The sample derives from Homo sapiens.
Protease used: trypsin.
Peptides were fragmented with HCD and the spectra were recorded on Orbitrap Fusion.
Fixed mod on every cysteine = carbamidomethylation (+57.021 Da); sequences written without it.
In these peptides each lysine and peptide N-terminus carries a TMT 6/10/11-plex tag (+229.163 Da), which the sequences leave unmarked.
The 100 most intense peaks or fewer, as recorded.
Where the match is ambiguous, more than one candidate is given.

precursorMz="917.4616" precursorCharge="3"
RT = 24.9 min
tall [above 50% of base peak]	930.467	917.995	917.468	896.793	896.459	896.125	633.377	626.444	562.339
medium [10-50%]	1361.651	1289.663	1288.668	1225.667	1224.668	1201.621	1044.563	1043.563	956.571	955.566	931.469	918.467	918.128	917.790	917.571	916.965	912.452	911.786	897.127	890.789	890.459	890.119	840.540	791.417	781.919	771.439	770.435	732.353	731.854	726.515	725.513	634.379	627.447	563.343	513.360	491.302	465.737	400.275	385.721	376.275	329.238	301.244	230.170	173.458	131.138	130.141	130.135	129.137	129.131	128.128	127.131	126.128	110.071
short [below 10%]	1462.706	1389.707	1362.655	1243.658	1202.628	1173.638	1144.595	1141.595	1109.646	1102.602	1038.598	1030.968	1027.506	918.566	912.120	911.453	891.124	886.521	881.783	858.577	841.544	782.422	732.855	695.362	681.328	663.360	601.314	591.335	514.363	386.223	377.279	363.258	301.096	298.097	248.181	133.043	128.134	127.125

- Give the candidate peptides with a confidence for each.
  {"VAILVDDM[+15.9949]ADTCGTICHAADK": 0.99}

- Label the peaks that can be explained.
  110.071 is immonium H, 126.128 is tag reporter, 127.125 is tag reporter, 127.131 is tag reporter, 128.128 is tag reporter, 128.134 is tag reporter, 129.131 is tag reporter, 129.137 is tag reporter, 130.135 is tag reporter, 130.141 is tag reporter, 131.138 is tag reporter, 133.043 is immonium C(cam), 230.170 is cleaved tag, 298.097 is internal CH, 301.244 is a1+, 329.238 is b1+, 376.275 is y1+, 377.279 is y1+ isotope, 385.721 is y5++, 386.223 is y5++ isotope, 400.275 is b2+, 465.737 is y6++, 491.302 is y2+, 513.360 is b3+, 514.363 is b3+ isotope, 562.339 is y3+, 563.343 is y3+ isotope, 601.314 is y9++, 626.444 is b4+, 627.447 is b4+ isotope, 633.377 is y4+, 634.379 is y4+ isotope, 681.328 is y10++, 725.513 is b5+, 726.515 is b5+ isotope, 731.854 is y11++, 732.353 is y11++ isotope, 732.855 is y11++ 2nd isotope, 770.435 is y5+, 771.439 is y5+ isotope, 840.540 is b6+, 841.544 is b6+ isotope, 896.125 is precursor-CH4SO+++, 896.459 is precursor-CH4SO+++ isotope, 896.793 is precursor-CH4SO+++ 2nd isotope, 897.127 is precursor-CH4SO+++ 3rd isotope, 911.453 is precursor-H2O+++, 911.786 is precursor-H2O+++ isotope, 912.120 is precursor-H2O+++ 2nd isotope, 912.452 is precursor-H2O+++ 3rd isotope, 930.467 is y6+, 931.469 is y6+ isotope, 955.566 is b7+, 956.571 is b7+ isotope, 1038.598 is b8-CH4SO+, 1102.602 is b8+, 1109.646 is b9-CH4SO+, 1144.595 is y8+, 1173.638 is b9+, 1201.621 is y9+, 1202.628 is y9+ isotope, 1224.668 is b10-CH4SO+, 1225.667 is b10-CH4SO+ isotope, 1288.668 is b10+, 1289.663 is b10+ isotope, 1361.651 is y10+, 1362.655 is y10+ isotope, 1389.707 is b11+, 1462.706 is y11+

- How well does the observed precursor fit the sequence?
  theoretical_mz=917.4570; error=+5.1 ppm.